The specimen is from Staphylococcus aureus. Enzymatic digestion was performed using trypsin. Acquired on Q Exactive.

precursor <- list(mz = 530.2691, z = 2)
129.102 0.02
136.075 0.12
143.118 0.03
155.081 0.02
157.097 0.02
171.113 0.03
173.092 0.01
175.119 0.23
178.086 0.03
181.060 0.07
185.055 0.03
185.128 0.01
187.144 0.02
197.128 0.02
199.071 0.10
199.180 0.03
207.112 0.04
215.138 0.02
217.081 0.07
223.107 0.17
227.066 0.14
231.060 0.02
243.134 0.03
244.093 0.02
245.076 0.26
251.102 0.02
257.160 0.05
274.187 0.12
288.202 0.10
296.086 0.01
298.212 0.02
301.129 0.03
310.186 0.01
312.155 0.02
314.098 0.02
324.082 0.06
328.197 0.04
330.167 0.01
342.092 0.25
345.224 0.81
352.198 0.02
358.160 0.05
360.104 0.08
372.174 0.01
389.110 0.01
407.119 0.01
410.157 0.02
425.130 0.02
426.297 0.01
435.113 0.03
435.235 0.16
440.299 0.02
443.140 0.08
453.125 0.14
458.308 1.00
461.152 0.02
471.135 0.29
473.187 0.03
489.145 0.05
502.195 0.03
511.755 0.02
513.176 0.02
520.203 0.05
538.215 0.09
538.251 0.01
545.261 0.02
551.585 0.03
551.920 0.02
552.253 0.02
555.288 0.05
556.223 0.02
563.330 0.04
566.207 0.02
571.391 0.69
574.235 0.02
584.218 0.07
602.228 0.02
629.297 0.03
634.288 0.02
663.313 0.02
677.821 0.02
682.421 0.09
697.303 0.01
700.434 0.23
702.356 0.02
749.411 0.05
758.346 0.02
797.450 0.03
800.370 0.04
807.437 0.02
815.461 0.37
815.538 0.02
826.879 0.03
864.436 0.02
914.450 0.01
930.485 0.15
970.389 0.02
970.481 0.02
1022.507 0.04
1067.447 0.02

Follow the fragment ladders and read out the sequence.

Charge 2+ and m/z 530.2691 put the neutral mass of the precursor at 1058.524 Da.

Reading the y ions from the C-terminus, with water plus a proton (19.018) as the start:
y1 175.119: +156.101 = R
y2 274.187: +99.068 = V
y3 345.224: +71.037 = A
y4 458.308: +113.084 = L/I
y5 571.391: +113.083 = L/I
y6 700.434: +129.043 = E
y7 815.461: +115.027 = D
y8 930.485: +115.024 = D
Last y ion to MH+: 129.05 = E

b ladder from the N-terminus, baseline proton = 1.007:
b2 245.076: +244.069 = a gap that could be D + E, or M(+15.99) + P
b3 360.104: +115.028 = D
b4 489.145: +129.041 = E
b5 602.228: +113.083 = L/I

The matched peptide is EDDELIAVR, calculated mass 1058.524 Da. Caveat: nothing in these steps tells L from I.

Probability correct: 99%
Interpreted peaks: 458.308 [y(4)], 345.224 [y(3)], 571.391 [y(5)], 815.461 [y(7)], 471.135 [b(4)-H2O], 245.076 [b(2)], 342.092 [b(3)-H2O], 700.434 [y(6)], 175.119 [y(1)], 930.485 [y(8)], 227.066 [b(2)-H2O], 274.187 [y(2)], 682.421 [y(6)-H2O], 360.104 [b(3)], 584.218 [b(5)-H2O], 217.081 [a(2)], 257.160 [y(2)-NH3], 358.160 [int. DEL], 489.145 [b(4)], 328.197 [y(3)-NH3], 473.187 [int. DDEL], 171.113 [int. AV], 243.134 [int. EL], 143.118 [int. AV-CO], 797.450 [y(7)-H2O], 602.228 [b(5)], 231.060 [int. DD], 215.138 [int. EL-CO], 298.212 [int. LIA], 461.152 [a(4)], 574.235 [a(5)], 440.299 [y(4)-H2O], 697.303 [b(6)-H2O], 185.128 [int. IA]